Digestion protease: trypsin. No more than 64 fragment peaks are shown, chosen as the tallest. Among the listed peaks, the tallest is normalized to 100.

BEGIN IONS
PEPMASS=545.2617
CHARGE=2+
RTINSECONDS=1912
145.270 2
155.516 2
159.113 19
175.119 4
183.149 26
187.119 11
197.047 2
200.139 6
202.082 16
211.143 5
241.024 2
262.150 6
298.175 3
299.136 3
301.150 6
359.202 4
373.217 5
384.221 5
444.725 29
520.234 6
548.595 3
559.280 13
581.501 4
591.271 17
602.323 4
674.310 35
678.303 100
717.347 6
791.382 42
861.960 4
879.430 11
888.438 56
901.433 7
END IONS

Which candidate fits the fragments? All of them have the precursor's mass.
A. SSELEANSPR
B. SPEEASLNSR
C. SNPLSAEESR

Which one? C, SNPLSAEESR. Counting the matched b and y ions gives 2 for A, 2 for B and 10 for C.

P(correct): 0.99
Ions assigned: 175.119 [y1], 183.149 [PL-28 internal], 202.082 [b2], 211.143 [PL internal], 262.150 [y2], 298.175 [PLS internal], 299.136 [b3], 444.725 [y8(2+)], 520.234 [y4], 591.271 [y5], 678.303 [y6], 791.382 [y7], 888.438 [y8]